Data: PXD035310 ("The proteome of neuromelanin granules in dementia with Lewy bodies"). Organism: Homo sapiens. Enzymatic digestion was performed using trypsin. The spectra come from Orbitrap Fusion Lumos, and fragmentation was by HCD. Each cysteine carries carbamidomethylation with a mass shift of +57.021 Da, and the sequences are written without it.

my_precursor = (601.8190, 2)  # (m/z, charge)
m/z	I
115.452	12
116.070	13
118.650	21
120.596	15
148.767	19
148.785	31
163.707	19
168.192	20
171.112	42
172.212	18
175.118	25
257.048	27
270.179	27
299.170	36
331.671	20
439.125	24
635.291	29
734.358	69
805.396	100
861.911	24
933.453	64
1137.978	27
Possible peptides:
1. VAVQAVQAM(ox)NR (confidence 99%)
Mods: oxidation on M9
Molecular formula: C49H87N17O16S
Backbone bonds with an ion: 6 of 10
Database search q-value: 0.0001
Residues whose order the peaks leave open: V1-A2, Q7-N10
Fragment assignments: 175.12 -> y1; 635.29 -> y5; 734.36 -> y6; 805.40 -> y7; 933.45 -> y8; 171.11 -> b2; 270.18 -> b3; 299.17 -> int. AVQ